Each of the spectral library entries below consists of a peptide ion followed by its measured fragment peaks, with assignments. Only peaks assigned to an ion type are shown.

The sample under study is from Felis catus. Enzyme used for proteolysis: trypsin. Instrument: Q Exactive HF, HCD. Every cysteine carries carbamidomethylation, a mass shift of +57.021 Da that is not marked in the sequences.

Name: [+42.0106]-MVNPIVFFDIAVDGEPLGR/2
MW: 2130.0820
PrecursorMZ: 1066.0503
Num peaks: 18
183.15 45 int PI-28
211.14 43 int PI
214.12 51 int VN
273.13 20 b2
310.21 19 int PIV
387.17 70 b3
442.27 100 y4
484.22 37 b4
597.30 22 b5
628.34 84 y6
743.36 20 y7
913.48 21 y9
1026.55 43 y10
1141.59 15 y11
1288.64 38 y12
1435.72 72 y13
1534.79 49 y14
1744.91 41 y16
Posterior probability: 99%

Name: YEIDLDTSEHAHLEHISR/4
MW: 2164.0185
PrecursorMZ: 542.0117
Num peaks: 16
175.12 15 y1
201.12 88 int IS
217.08 12 int DT
229.12 11 int ID
262.15 9 y2
265.12 100 a2
293.11 23 b2
375.24 13 y3
512.29 49 y4
641.34 21 y5
708.85 12 y12^2
754.42 18 y6
766.36 18 y13^2
891.48 70 y7
962.51 54 y8
1099.56 15 y9
Posterior probability: 99%